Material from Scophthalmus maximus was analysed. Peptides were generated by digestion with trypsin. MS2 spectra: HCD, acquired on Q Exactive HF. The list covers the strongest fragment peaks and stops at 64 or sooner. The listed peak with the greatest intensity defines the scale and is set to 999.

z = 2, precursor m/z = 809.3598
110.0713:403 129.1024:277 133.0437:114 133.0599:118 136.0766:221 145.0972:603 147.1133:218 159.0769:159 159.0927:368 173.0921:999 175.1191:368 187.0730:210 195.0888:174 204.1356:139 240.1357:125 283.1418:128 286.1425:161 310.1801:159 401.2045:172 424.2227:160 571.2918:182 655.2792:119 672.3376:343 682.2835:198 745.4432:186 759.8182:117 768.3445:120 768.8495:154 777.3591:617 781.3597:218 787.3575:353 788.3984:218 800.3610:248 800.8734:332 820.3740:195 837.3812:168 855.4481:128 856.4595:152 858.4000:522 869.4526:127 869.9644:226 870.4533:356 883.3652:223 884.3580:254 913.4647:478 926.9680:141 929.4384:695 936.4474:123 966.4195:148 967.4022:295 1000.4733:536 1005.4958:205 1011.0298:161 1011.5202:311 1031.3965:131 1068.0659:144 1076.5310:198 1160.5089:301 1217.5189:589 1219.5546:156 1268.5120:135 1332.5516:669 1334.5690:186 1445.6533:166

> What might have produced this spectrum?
{"TALDGC[+57.0215]AAADTFNYK": "90%"}

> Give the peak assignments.
129.10 is y1-H2O, 133.04 is immonium C(cam), 136.08 is immonium Y, 145.10 is a2, 147.11 is y1, 159.08 is int. AD-CO, 173.09 is b2, 187.07 is int. AD, 286.14 is int. LDG, 310.18 is y2, 401.20 is b4, 424.22 is y3, 571.29 is y4, 672.34 is y5, 787.36 is y6, 800.36 is p-H2O^2+, 858.40 is y7, 929.44 is y8, 1000.47 is y9, 1160.51 is y10, 1217.52 is y11, 1332.55 is y12, 1445.65 is y13

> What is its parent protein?
Parvalbumin (LOC118289318, A0A8D3ARD3), residues 13 to 27 (shared; other genes: 1).

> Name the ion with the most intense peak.
m/z: 173.0921 | Ion: b2 | Description: the first 2 residues (TA), charge 1+

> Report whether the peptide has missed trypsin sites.
Count: 0.